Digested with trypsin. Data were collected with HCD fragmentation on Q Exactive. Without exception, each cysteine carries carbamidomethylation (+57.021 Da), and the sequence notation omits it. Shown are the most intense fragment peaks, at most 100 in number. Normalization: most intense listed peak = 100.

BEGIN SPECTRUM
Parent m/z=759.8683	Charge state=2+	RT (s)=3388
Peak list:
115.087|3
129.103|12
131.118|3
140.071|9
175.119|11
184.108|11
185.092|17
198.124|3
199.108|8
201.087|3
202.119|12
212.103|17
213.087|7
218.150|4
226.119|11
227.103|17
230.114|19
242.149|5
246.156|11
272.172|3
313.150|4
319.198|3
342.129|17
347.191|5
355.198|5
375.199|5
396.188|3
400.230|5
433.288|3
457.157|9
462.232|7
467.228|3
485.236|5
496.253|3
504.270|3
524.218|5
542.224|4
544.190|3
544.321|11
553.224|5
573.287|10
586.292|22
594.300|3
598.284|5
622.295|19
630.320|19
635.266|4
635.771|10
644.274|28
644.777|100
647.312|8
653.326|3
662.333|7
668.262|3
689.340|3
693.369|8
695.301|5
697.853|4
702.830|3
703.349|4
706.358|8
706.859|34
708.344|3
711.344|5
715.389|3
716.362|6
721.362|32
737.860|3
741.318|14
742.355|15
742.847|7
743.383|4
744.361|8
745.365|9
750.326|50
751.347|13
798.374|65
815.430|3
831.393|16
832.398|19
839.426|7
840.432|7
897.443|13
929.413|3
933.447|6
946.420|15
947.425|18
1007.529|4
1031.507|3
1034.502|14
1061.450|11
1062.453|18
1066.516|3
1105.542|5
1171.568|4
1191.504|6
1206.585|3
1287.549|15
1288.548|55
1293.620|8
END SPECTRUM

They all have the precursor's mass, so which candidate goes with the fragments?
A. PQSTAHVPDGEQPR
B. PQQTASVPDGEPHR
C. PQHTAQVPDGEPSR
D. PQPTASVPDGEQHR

Best fit: A
b and y ions that find a matching peak: 19 for A, 5 for B, 6 for C and 6 for D.

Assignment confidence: 0.99
Annotation: 175.119 y1 | 198.124 a2 | 226.119 b2 | 272.172 y2 | 313.150 b3 | 396.188 b4-18 | 400.230 y3 | 467.228 b9(2+) | 485.236 b5 | 586.292 y5 | 594.300 a6 | 622.295 b6 | 647.312 y12(2+) | 693.369 a7 | 702.830 y13-17(2+) | 703.349 b7-18 | 711.344 y13(2+) | 721.362 b7 | 798.374 y7 | 897.443 y8 | 933.447 b9 | 1034.502 y9 | 1105.542 y10 | 1206.585 y11 | 1293.620 y12